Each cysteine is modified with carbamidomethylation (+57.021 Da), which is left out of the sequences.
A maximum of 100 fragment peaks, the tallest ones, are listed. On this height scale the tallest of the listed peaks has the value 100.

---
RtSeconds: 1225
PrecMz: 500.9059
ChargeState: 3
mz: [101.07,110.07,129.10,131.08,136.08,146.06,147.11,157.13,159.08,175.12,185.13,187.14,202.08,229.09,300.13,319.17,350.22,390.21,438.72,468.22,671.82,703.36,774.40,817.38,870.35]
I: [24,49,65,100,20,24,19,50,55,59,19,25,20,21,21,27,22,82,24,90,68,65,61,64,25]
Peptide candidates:
#1 SAAESHATDLQASGR [90%]
Modifications: none; Elemental formula: C59H97N21O25; Precursor error: -0.4 ppm; Matched intensity: 45%; Protein match: Peptidase, M50 family protein (BN1205_080420, B9Q199); Residues: 28-42; Taxon: Toxoplasma gondii; Precursor neutral mass: 1499.696 Da
Peak identities: 101.07 is imm Q; 110.07 is imm H; 131.08 is a2; 159.08 is b2; 175.12 is y1; 319.17 is y3; 390.21 is y4; 671.82 is y13²⁺; 870.35 is b9

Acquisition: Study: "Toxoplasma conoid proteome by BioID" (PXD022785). Sample organism: Toxoplasma gondii RH. The study sought to identify conoid-associated proteins in Toxoplasma gondii tachyzoites by proximity biotinylation (BioID). Three apical bait proteins (SAS6L, RNG2, MORN3) were fused to the biotin ligase BirA*, and streptavidin-enriched proteins were compared with those from the untagged parental line by label-free spectral counting. Experimental condition: strain: RH Δku80 TATi; material: tachyzoites; treatment: biotin; dose: 150 µM; time: 24 h; medium: ED1 medium in human foreskin fibroblasts; extract: streptavidin pulldown. Proteins were subjected to digestion with trypsin. Instrument | Q Exactive.